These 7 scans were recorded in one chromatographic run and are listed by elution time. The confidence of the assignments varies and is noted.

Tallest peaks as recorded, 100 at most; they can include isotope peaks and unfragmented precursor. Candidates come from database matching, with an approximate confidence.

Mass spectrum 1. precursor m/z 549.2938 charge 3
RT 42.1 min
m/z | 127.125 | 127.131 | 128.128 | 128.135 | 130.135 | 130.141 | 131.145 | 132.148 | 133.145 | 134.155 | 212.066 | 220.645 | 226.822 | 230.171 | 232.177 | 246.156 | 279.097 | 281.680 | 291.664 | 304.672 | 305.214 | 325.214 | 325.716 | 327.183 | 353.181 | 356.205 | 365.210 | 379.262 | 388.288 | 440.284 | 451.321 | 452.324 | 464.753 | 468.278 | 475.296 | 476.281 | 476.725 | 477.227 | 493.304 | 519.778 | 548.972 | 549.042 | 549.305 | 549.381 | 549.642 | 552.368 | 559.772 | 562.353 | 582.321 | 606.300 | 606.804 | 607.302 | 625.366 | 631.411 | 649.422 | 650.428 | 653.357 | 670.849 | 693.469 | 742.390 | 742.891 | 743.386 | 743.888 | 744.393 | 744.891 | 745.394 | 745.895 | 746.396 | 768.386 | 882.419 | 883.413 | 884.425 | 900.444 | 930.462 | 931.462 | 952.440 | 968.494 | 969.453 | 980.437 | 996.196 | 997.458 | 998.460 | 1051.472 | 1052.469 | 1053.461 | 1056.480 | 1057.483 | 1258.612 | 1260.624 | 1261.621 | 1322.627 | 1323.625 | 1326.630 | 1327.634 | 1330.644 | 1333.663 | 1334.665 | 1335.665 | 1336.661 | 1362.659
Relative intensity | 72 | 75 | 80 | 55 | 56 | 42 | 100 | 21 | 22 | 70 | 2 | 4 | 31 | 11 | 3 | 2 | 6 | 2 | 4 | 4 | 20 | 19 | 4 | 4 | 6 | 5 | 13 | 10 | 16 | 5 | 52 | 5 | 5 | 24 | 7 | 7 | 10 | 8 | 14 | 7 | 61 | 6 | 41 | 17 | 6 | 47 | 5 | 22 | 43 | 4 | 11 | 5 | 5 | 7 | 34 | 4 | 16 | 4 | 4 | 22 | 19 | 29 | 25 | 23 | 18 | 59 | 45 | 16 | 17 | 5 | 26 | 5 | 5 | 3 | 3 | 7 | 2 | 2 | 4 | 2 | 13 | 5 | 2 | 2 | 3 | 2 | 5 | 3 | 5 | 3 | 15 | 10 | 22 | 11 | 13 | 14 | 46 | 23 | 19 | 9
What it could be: {"[TMTpro]-YNAN[Deamidated]DNPTK[TMTpro]": "near certain"}
Fragment matches: 451.32 -> y1; 552.37 -> y2; 649.42 -> y3; 325.21 -> y3++; 468.28 -> b1; 582.32 -> b2; 653.36 -> b3; 768.39 -> b4; 883.41 -> b5; 997.46 -> b6; 631.41 -> y3-H2O; 980.44 -> b6-NH3; 440.28 -> a1; 625.37 -> a3; 305.21 -> cleaved tag; 127.13 -> reporter ion; 127.13 -> reporter ion; 128.13 -> reporter ion; 128.14 -> reporter ion; 130.14 -> reporter ion; 130.14 -> reporter ion; 131.15 -> reporter ion; 132.15 -> reporter ion; 133.15 -> reporter ion; 134.16 -> reporter ion; 325.72 -> y3++ M+1; 452.32 -> y1 M+1; 650.43 -> y3 M+1; 998.46 -> b6 M+1

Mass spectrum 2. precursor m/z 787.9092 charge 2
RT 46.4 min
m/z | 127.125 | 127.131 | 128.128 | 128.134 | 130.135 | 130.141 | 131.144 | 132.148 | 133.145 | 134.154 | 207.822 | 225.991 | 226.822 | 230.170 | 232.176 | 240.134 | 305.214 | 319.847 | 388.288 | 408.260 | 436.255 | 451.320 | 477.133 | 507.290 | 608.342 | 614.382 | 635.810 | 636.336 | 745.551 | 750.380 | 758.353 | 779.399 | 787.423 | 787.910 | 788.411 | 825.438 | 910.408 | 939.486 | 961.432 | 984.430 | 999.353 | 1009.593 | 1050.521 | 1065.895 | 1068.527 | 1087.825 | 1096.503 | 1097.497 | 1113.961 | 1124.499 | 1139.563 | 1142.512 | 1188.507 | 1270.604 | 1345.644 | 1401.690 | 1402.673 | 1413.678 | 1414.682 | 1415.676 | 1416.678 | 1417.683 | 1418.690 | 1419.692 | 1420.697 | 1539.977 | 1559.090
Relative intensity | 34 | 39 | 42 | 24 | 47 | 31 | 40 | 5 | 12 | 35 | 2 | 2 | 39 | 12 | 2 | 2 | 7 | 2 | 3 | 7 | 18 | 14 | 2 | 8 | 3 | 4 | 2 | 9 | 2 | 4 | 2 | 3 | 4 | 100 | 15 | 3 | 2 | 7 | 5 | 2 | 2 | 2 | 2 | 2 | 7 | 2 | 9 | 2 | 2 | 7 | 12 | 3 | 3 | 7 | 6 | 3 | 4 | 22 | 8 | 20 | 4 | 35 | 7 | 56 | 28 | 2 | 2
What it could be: {"[TMTpro]-MAENN[Ammonia-loss]GGYK[TMTpro]": "likely"}
Fragment matches: 451.32 -> y1; 614.38 -> y2; 825.44 -> y5; 939.49 -> y6; 1068.53 -> y7; 1139.56 -> y8; 436.26 -> b1; 507.29 -> b2; 636.34 -> b3; 750.38 -> b4; 961.43 -> b7; 1124.50 -> b8; 1050.52 -> y7-H2O; 408.26 -> a1; 608.34 -> a3; 1096.50 -> a8; 779.40 -> prec-NH3++; 787.91 -> prec++; 305.21 -> cleaved tag; 127.13 -> reporter ion; 127.13 -> reporter ion; 128.13 -> reporter ion; 128.13 -> reporter ion; 130.14 -> reporter ion; 130.14 -> reporter ion; 131.14 -> reporter ion; 132.15 -> reporter ion; 133.15 -> reporter ion; 134.15 -> reporter ion; 788.41 -> prec++ M+1; 1097.50 -> a8 M+1

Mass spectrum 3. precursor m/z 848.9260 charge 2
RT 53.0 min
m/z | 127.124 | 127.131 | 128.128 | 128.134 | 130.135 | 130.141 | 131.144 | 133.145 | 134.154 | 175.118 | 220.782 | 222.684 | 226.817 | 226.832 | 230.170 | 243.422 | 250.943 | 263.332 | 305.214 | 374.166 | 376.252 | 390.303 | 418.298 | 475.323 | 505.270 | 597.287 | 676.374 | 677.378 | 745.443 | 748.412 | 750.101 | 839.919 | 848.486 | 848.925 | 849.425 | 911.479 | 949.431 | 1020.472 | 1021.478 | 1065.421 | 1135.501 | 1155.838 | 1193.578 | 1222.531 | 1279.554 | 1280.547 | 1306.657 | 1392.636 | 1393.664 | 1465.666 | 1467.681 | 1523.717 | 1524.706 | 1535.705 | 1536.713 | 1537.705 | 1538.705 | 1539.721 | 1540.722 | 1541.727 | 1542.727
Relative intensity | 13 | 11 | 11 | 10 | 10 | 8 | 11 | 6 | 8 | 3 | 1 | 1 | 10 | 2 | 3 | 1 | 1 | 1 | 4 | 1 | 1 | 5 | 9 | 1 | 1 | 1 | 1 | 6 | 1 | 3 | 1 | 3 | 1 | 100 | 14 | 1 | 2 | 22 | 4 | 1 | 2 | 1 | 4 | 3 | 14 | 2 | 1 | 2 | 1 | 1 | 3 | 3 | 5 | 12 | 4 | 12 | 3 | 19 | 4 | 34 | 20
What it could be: {"[TMTpro]-IGSDAYN[Ammonia-loss]QGLSER": "toss-up", "[TMTpro]-IGSDAYNQ[Ammonia-loss]GLSER": "long shot"}
The peaks do not settle the modification site.
Fragment matches for the first candidate: 175.12 -> y1; 949.43 -> y8; 1020.47 -> y9; 1135.50 -> y10; 1222.53 -> y11; 1279.55 -> y12; 418.30 -> b1; 475.32 -> b2; 677.38 -> b4; 748.41 -> b5; 911.48 -> b6; 1193.58 -> b9; 1306.66 -> b10; 374.17 -> y3-NH3; 390.30 -> a1; 839.92 -> prec-H2O++; 848.93 -> prec++; 305.21 -> cleaved tag; 127.12 -> reporter ion; 127.13 -> reporter ion; 128.13 -> reporter ion; 128.13 -> reporter ion; 130.14 -> reporter ion; 130.14 -> reporter ion; 131.14 -> reporter ion; 133.15 -> reporter ion; 134.15 -> reporter ion; 849.43 -> prec++ M+1; 1021.48 -> y9 M+1; 1280.55 -> y12 M+1

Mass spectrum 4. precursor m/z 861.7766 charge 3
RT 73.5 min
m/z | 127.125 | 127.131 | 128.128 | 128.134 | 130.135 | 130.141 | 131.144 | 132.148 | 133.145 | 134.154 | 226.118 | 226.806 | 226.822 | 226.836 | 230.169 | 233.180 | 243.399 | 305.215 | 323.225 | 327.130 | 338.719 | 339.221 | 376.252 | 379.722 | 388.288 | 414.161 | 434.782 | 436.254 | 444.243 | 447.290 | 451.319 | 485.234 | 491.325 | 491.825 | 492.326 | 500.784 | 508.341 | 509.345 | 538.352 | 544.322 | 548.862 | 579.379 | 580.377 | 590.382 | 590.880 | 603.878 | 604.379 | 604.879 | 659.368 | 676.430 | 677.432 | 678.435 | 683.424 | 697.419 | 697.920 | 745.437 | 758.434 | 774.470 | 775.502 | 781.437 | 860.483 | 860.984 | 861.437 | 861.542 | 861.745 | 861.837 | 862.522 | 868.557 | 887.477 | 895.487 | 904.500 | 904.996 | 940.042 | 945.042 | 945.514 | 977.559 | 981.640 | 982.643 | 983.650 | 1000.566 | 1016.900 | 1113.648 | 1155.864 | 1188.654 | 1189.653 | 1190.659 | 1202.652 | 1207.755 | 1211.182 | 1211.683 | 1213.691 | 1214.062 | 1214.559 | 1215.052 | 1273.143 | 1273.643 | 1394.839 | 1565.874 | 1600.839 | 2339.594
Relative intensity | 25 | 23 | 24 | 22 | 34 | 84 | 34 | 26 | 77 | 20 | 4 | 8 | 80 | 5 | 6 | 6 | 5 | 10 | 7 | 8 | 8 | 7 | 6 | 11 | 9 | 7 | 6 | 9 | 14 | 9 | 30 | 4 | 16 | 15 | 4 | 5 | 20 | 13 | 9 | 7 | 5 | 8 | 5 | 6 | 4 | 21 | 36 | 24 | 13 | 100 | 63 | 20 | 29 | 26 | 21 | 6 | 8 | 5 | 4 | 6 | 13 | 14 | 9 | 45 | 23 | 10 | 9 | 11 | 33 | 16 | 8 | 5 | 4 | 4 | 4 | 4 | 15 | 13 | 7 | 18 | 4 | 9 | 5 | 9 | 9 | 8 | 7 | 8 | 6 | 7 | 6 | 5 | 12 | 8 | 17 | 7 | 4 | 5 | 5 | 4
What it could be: {"[TMTpro]-AAPDVQ[Deamidated]LLMNDSQNDQSK[TMTpro]": "near certain"}
Fragment matches: 451.32 -> y1; 538.35 -> y2; 781.44 -> y4; 895.49 -> y5; 376.25 -> b1; 447.29 -> b2; 659.37 -> b4; 758.43 -> b5; 887.48 -> b6; 1000.57 -> b7; 1113.65 -> b8; 305.22 -> cleaved tag; 127.13 -> reporter ion; 127.13 -> reporter ion; 128.13 -> reporter ion; 128.13 -> reporter ion; 130.14 -> reporter ion; 130.14 -> reporter ion; 131.14 -> reporter ion; 132.15 -> reporter ion; 133.15 -> reporter ion; 134.15 -> reporter ion

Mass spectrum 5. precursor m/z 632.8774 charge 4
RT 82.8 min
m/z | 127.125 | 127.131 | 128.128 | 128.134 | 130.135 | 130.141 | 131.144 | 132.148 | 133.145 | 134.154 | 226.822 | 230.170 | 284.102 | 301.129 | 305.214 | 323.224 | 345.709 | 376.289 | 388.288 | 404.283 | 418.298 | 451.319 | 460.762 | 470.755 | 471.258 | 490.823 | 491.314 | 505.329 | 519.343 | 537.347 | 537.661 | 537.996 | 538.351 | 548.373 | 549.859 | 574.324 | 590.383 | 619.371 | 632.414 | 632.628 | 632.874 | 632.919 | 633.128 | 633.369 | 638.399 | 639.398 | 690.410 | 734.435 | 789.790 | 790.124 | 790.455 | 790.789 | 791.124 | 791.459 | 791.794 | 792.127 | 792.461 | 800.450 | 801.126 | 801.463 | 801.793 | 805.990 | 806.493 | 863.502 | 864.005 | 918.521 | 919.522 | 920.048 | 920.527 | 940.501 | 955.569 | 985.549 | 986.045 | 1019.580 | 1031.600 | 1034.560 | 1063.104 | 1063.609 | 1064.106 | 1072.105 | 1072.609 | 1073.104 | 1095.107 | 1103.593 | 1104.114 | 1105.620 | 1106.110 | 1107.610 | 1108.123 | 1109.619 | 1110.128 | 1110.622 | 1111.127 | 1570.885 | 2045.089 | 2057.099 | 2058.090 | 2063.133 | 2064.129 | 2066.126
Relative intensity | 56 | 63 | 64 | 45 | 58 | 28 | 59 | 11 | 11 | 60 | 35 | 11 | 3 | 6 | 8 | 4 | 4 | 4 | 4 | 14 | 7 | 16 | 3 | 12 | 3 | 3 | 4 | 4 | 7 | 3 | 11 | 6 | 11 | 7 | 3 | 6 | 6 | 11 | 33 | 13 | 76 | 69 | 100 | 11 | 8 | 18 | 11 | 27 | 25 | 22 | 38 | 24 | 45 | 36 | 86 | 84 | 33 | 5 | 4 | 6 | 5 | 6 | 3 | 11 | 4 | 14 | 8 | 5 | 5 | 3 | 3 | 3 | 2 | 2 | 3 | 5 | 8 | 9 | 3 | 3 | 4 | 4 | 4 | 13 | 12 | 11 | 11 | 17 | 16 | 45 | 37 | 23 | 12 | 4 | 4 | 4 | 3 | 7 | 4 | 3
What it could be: no confident match

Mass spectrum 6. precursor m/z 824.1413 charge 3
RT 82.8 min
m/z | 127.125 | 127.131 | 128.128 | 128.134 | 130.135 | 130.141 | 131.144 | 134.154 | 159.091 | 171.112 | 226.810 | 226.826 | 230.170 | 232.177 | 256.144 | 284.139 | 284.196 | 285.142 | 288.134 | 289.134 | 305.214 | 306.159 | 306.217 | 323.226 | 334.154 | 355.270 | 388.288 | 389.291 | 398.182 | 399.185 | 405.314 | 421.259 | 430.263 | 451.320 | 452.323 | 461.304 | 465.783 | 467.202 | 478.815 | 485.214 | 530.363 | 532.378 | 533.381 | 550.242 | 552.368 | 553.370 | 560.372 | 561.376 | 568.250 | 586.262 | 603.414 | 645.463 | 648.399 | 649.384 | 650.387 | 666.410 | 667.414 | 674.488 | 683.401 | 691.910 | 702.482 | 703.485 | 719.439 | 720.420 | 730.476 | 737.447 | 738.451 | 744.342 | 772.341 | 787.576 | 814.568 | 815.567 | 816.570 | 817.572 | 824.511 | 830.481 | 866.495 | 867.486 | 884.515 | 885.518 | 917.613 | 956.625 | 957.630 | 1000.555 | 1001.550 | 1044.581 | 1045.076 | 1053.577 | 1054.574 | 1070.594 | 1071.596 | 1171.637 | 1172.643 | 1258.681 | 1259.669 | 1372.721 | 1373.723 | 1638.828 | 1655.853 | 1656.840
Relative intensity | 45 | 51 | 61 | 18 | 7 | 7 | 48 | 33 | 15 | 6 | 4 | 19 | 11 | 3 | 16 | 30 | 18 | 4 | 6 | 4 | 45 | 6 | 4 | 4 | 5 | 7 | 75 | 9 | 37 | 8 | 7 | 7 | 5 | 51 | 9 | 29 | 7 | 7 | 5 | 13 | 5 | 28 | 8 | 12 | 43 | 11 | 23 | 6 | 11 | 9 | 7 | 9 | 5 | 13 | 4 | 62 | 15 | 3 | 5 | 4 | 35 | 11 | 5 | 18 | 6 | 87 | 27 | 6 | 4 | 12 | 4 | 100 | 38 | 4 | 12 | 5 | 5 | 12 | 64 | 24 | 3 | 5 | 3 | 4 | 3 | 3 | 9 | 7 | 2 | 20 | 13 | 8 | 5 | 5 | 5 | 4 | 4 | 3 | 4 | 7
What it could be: {"LGIVK[TMTpro]PWNSTWFANTK[TMTpro]": "near certain"}
Fragment matches: 451.32 -> y1; 552.37 -> y2; 666.41 -> y3; 737.45 -> y4; 884.52 -> y5; 1070.59 -> y6; 1171.64 -> y7; 1258.68 -> y8; 1372.72 -> y9; 1655.85 -> y11; 1044.58 -> y12++; 171.11 -> b2; 284.20 -> b3; 815.57 -> b5; 867.49 -> b12++; 648.40 -> y3-H2O; 649.38 -> y3-NH3; 719.44 -> y4-H2O; 720.42 -> y4-NH3; 866.50 -> y5-H2O; 1053.58 -> y6-NH3; 1638.83 -> y11-NH3; 691.91 -> b10-H2O++; 787.58 -> a5; 256.14 -> PW-CO internal; 284.14 -> PW internal; 288.13 -> TW internal; 306.16 -> WF-CO internal; 334.15 -> WF internal; 398.18 -> PWN internal; 485.21 -> PWNS internal; 530.36 -> K[TMTpro]P internal; 532.38 -> VK[TMTpro] internal; 586.26 -> PWNST internal; 645.46 -> IVK[TMTpro] internal; 702.48 -> GIVK[TMTpro] internal; 772.34 -> PWNSTW internal; 830.48 -> K[TMTpro]PWN internal; 159.09 -> immonium W; 305.21 -> cleaved tag; 127.13 -> reporter ion; 127.13 -> reporter ion; 128.13 -> reporter ion; 128.13 -> reporter ion; 130.14 -> reporter ion; 130.14 -> reporter ion; 131.14 -> reporter ion; 134.15 -> reporter ion; 285.14 -> PW internal M+1; 306.22 -> cleaved tag M+1; 399.19 -> PWN internal M+1; 452.32 -> y1 M+1; 533.38 -> VK[TMTpro] internal M+1; 553.37 -> y2 M+1; 650.39 -> y3-NH3 M+1; 667.41 -> y3 M+1; 703.49 -> GIVK[TMTpro] internal M+1; 738.45 -> y4 M+1; 816.57 -> b5 M+1; 817.57 -> b5 M+2; 885.52 -> y5 M+1; 1054.57 -> y6-NH3 M+1; 1071.60 -> y6 M+1; 1172.64 -> y7 M+1; 1373.72 -> y9 M+1

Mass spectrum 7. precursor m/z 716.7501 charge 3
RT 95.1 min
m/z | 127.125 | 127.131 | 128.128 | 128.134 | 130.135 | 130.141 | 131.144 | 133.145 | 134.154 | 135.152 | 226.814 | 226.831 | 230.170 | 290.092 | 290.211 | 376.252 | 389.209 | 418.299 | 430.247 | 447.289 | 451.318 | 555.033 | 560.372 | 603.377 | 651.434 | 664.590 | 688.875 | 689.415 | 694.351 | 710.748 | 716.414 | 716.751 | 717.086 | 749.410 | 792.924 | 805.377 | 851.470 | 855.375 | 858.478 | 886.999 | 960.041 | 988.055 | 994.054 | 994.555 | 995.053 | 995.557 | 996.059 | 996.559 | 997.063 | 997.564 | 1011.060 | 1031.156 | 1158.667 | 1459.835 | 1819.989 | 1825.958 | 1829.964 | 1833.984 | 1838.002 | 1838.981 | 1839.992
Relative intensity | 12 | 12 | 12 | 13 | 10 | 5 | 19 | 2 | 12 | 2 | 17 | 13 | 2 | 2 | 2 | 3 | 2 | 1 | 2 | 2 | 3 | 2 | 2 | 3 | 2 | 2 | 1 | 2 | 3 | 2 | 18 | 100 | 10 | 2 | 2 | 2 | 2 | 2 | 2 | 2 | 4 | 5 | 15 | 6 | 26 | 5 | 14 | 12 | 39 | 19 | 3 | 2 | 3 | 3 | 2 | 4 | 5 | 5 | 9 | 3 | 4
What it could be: {"[TMTpro]-AALESTLAAITESLK[TMTpro] with a sodium ion in place of a proton (+21.982 Da); the site is not settled": "toss-up"}
Fragment matches: 451.32 -> y1; 651.43 -> y3; 1158.67 -> y8; 1459.84 -> y11; 887.00 -> y14++; 376.25 -> b1; 447.29 -> b2; 560.37 -> b3; 689.42 -> b4; 710.75 -> prec-H2O+++; 716.75 -> prec+++; 127.13 -> reporter ion; 127.13 -> reporter ion; 128.13 -> reporter ion; 128.13 -> reporter ion; 130.14 -> reporter ion; 130.14 -> reporter ion; 131.14 -> reporter ion; 133.15 -> reporter ion; 134.15 -> reporter ion; 135.15 -> reporter ion; 717.09 -> prec+++ M+1

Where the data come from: Protein cleavage by trypsin. The instrument in this experiment was Orbitrap Fusion Lumos.